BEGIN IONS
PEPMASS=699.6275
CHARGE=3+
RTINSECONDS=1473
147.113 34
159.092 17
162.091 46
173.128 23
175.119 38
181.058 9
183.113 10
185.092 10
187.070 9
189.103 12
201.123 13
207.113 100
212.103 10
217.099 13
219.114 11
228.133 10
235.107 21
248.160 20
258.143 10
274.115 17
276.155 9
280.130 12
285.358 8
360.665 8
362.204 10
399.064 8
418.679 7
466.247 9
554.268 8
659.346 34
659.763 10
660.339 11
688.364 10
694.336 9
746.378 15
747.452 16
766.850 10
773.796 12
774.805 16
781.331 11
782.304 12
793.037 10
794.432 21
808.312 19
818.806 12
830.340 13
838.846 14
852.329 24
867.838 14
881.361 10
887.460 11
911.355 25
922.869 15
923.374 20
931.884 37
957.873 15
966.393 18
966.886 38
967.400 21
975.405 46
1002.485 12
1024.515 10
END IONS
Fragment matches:
147.113,y1
248.160,y2
362.204,y3
782.304,y13^2
838.846,y14^2
931.884,y16^2
975.405,y17^2
235.107,b2
659.763,y11-NH3^2
773.796,y13-NH3^2
830.340,y14-NH3^2
922.869,y16-H2O^2
923.374,y16-NH3^2
966.393,y17-H2O^2
966.886,y17-NH3^2
217.099,b2-H2O
274.115,b3-H2O
207.113,a2
187.070,internal GE
228.133,internal LN
Peptide call: FSGELNNEGC(+57.02)FSQQVNTK with a calcium ion in place of two protons (+37.947 Da); the site is not settled (low, 40%); or other (low, 60%)
Measured neutral mass: 2095.861 Da

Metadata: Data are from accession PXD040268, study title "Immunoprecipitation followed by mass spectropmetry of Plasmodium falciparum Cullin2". The sample material stems from Plasmodium falciparum 3D7. Sample conditions: material: asexual blood-stage parasites (saponin-isolated); genotype: PfCullin-2-cDDHA knock-in (HA-tagged); treatment: bait PfCullin-2-HA; extract: anti-HA immunoprecipitate. Digest: trypsin. The fragmentation method was HCD, and the measurements were made on Q Exactive HF.